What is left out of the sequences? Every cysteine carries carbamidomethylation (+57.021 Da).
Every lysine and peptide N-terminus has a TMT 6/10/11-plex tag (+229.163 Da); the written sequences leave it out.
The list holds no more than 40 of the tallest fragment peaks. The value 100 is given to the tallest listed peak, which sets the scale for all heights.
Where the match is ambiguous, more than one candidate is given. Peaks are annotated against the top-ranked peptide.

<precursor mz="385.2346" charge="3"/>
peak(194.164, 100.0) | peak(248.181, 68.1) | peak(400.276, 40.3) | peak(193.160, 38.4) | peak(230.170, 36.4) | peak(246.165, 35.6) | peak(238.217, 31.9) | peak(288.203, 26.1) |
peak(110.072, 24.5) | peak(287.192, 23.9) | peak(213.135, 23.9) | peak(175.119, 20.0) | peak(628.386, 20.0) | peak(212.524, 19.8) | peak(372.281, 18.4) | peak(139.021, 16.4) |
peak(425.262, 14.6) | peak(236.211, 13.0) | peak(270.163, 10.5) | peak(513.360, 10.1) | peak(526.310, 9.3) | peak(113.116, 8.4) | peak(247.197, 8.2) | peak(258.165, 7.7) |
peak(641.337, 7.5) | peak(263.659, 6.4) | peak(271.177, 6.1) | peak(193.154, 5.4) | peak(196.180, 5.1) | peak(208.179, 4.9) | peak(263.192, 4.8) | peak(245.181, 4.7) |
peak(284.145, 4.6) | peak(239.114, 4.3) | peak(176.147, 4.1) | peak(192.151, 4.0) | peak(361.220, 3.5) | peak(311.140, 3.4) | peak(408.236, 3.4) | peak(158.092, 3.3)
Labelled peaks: 175.12: y1, 288.20: y2, 425.26: y3, 213.14: y3++, 526.31: y4, 263.66: y4++, 641.34: y5, 287.19: b1, 400.28: b2, 513.36: b3, 628.39: b4, 158.09: y1-NH3, 271.18: y2-NH3, 408.24: y3-NH3, 372.28: a2, 110.07: immonium H, 230.17: intact tag
Best hit: GLLDTHLR, probability 99%
PTMs: only the fixed ones | Formula: C48[13C]4H89N14[15N]O14 | Calculated monoisotopic mass: 1152.6818 Da | Matched intensity: 42% | Species: Synechococcus elongatus | Observed mass: 1152.682 Da

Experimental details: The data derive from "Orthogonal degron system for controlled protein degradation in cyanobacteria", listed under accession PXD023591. Derived from Synechococcus elongatus PCC 7942 = FACHB-805. Sample details: strain: PCC 7942; method: TMT labelling, nanoLC-MS/MS Q Exactive HF-X, HCD DDA; mixed conditions: uninduced, 2 h induced, 4 h induced degron system (3 replicates each). Protein cleavage by trypsin.